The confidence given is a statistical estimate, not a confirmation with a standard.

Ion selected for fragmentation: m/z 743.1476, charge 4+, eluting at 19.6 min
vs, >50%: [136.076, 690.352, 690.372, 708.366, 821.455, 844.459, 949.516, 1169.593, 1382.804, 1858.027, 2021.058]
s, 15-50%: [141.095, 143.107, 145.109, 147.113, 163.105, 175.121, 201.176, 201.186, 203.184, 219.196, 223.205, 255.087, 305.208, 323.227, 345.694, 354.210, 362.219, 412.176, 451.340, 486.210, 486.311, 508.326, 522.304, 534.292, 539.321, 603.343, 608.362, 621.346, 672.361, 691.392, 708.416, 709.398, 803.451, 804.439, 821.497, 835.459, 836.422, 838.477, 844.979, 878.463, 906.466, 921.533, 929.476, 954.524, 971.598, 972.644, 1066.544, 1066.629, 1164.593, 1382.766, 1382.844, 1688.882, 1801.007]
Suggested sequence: [iTRAQ8plex]-GGTTSIQYGISSMPAQDK[iTRAQ8plex]PAPVR - 99%
Formula: C115[13C]14H213N35[15N]2O40S
Calculated monoisotopic mass: 2968.5902 Da
Precursor error: -9.7 ppm
Bond coverage: 12 of 22
Order taken from the database: G1-T4, S12-M13, P14-D17, P19-V22
What each peak is:
  175.12 y1 +R
  539.32 y5
  486.31 y6++ +K[iTRAQ8plex]
  1382.80 y10
  534.29 y12+++ +SM
  844.46 y13++ +S
  1801.01 y14 +I
  1858.03 y15 +G
  2021.06 y16 +Y
  621.35 b4
  708.37 b5 +S
  821.46 b6 +I
  949.52 b7 +Q
  1169.59 b9 +YG
  354.21 y3-NH3
  522.30 y5-NH3
  835.46 y13-H2O++
  1066.54 y17-NH3++
  603.34 b4-H2O
  690.37 b5-H2O
  803.45 b6-H2O
  412.18 int. PAQD
  136.08 imm(Y)
  305.21 whole tag

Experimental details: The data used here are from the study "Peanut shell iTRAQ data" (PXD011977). The sample was taken from Arachis hypogaea. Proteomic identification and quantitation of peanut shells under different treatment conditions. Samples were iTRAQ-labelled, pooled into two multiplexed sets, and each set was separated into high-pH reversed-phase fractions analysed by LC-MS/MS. Experimental condition: run type: fraction series; material: shell; extract: high-pH reversed-phase peptide fraction; itraq channels: mixed treatment conditions. Protease for the digest: trypsin. The measurements were made on TripleTOF 5600.